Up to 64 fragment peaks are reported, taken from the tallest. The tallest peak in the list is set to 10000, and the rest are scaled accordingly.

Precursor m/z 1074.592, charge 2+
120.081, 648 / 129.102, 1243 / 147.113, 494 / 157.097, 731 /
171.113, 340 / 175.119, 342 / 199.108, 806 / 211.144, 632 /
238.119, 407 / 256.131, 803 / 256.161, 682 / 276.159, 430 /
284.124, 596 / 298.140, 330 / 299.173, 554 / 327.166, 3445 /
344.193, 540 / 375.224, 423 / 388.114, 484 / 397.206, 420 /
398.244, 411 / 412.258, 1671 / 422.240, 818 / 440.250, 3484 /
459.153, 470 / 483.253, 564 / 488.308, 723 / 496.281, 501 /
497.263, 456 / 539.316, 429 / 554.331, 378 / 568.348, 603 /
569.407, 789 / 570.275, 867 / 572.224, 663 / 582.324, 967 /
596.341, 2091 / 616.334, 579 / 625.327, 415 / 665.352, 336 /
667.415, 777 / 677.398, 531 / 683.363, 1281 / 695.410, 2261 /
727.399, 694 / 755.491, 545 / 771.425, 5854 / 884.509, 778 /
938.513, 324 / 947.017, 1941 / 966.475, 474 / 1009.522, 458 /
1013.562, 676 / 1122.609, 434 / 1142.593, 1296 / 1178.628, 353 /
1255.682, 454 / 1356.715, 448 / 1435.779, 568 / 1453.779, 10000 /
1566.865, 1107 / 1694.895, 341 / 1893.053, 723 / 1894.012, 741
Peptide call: GVVPTGALPTIEEIPADLVEK (prob. 99%)
Molecular formula: C97H162N22O32 | Calculated mass: 2147.1726 Da | Backbone bonds with an ion: 14 of 20
Peak labels:
120.081, 648 = ? / 129.102, 1243 = a2 / 147.113, 494 = y1 / 157.097, 731 = b2 /
171.113, 340 = int PT-CO / 175.119, 342 = ? / 199.108, 806 = int PT / 211.144, 632 = int LP /
238.119, 407 = int PTG-H2O / 256.131, 803 = int PTG / 256.161, 682 = ? / 276.159, 430 = y2 /
284.124, 596 = int PAD / 298.140, 330 = ? / 299.173, 554 = ? / 327.166, 3445 = int PTGA /
344.193, 540 = ? / 375.224, 423 = y3 / 388.114, 484 = ? / 397.206, 420 = int IPAD /
398.244, 411 = ? / 412.258, 1671 = ? / 422.240, 818 = ? / 440.250, 3484 = int PTGAL /
459.153, 470 = ? / 483.253, 564 = ? / 488.308, 723 = y4 / 496.281, 501 = ? /
497.263, 456 = ? / 539.316, 429 = ? / 554.331, 378 = a7 / 568.348, 603 = ? /
569.407, 789 = ? / 570.275, 867 = int PTIEE / 572.224, 663 = ? / 582.324, 967 = b7 /
596.341, 2091 = ? / 616.334, 579 = ? / 625.327, 415 = ? / 665.352, 336 = ? /
667.415, 777 = a8 / 677.398, 531 = b8-H2O / 683.363, 1281 = int PTIEEI / 695.410, 2261 = b8 /
727.399, 694 = y13^2 / 755.491, 545 = ? / 771.425, 5854 = y7 / 884.509, 778 = y8 /
938.513, 324 = ? / 947.017, 1941 = y18^2 / 966.475, 474 = ? / 1009.522, 458 = ? /
1013.562, 676 = y9 / 1122.609, 434 = ? / 1142.593, 1296 = y10 / 1178.628, 353 = ? /
1255.682, 454 = y11 / 1356.715, 448 = y12 / 1435.779, 568 = y13-H2O / 1453.779, 10000 = y13 /
1566.865, 1107 = y14 / 1694.895, 341 = ? / 1893.053, 723 = ? / 1894.012, 741 = ?

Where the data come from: The enzyme used for digestion was trypsin. Instrument: Q Exactive HF (fragmentation by HCD).